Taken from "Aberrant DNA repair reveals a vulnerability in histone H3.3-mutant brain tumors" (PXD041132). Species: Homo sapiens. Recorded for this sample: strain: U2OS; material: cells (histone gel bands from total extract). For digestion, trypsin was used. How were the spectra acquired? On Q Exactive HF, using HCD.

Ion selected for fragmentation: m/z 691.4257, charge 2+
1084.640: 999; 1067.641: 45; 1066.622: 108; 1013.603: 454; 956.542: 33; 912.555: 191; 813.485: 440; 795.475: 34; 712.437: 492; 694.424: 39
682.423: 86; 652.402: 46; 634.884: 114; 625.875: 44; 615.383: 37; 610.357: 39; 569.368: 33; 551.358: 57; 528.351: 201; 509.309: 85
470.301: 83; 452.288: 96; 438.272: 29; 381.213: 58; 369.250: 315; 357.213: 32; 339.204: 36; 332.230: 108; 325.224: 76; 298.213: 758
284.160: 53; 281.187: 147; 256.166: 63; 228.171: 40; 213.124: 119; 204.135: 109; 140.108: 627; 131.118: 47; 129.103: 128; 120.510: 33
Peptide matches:
1. LK(+56.03)ATVTPSPVKGK (confidence 0.90)
PTMs: propionylation on K2
Calculated mass: 1380.8341 Da
Mass error: +2.0 ppm
Matched intensity: 85%
Backbone bonds with an ion: 10 of 12
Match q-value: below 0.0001
Protein match: Nuclear ubiquitous casein and cyclin-dependent kinase substrate 1 (NUCKS1, Q9H1E3)
Location: 174-186
Precursor neutral mass: 1380.837 Da
Residues the ladder does not order: P9-V10, G12-K13
Fragment assignments:
1084.640: 999 y11; 1067.641: 45 n/a; 1066.622: 108 y11-H2O; 1013.603: 454 y10; 956.542: 33 n/a; 912.555: 191 y9; 813.485: 440 y8; 795.475: 34 y8-H2O; 712.437: 492 y7; 694.424: 39 y7-H2O
682.423: 86 precursor-H2O 2+; 652.402: 46 b6-H2O; 634.884: 114 y12 2+; 625.875: 44 y12-H2O 2+; 615.383: 37 y6; 610.357: 39 n/a; 569.368: 33 b5; 551.358: 57 b5-H2O; 528.351: 201 y5; 509.309: 85 int PSPVK
470.301: 83 b4; 452.288: 96 b4-H2O; 438.272: 29 n/a; 381.213: 58 int PSPV; 369.250: 315 b3; 357.213: 32 int K(+56.03)AT; 339.204: 36 int K(+56.03)AT-H2O; 332.230: 108 y3; 325.224: 76 int PVK; 298.213: 758 b2
284.160: 53 int SPV; 281.187: 147 b2-NH3; 256.166: 63 int K(+56.03)A; 228.171: 40 int VK; 213.124: 119 n/a; 204.135: 109 y2; 140.108: 627 n/a; 131.118: 47 n/a; 129.103: 128 y1-H2O; 120.510: 33 n/a